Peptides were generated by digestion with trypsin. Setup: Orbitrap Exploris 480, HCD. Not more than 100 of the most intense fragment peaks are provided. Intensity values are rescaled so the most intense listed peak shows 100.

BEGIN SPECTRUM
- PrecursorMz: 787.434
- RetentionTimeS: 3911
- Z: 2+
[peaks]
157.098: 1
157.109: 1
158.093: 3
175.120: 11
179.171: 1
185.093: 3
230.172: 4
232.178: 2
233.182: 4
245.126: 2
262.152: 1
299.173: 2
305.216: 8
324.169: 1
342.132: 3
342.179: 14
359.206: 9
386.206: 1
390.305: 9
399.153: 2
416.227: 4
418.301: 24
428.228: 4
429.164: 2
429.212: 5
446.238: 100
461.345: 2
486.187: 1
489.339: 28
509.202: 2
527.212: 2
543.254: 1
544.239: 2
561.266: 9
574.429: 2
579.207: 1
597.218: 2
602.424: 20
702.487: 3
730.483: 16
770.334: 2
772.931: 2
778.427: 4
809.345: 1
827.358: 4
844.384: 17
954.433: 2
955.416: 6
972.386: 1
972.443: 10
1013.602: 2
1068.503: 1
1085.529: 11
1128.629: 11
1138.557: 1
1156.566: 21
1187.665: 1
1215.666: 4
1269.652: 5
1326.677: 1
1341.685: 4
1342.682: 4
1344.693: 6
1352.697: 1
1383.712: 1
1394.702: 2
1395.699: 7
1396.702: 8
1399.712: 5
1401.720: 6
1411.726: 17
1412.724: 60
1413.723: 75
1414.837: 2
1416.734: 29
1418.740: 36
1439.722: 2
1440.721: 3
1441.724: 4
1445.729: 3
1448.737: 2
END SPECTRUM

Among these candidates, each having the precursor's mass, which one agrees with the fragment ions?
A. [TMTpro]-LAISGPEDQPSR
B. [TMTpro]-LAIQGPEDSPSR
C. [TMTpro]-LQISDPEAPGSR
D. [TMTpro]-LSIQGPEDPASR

B, which is [TMTpro]-LAIQGPEDSPSR.

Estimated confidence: 0.99
Fragment assignments:
175.12: y1
262.15: y2
359.21: y3
446.24: y4
561.27: y5
844.38: y8
972.44: y9
1085.53: y10
1156.57: y11
418.30: b1
489.34: b2
602.42: b3
730.48: b4
1013.60: b7
1128.63: b8
1215.67: b9
157.11: y1-18
158.09: y1-17
245.13: y2-17
342.18: y3-17
428.23: y4-18
429.21: y4-17
543.25: y5-18
544.24: y5-17
770.33: y7-17
827.36: y8-17
954.43: y9-18
955.42: y9-17
1068.50: y10-17
1138.56: y11-18
390.31: a1
461.35: a2
574.43: a3
702.49: a4
1187.67: a9
778.43: prec-18^2
157.10: int. SP-28
185.09: int. SP
299.17: int. IQG
342.13: int. PED
399.15: int. GPED
429.16: int. PEDS
305.22: intact tag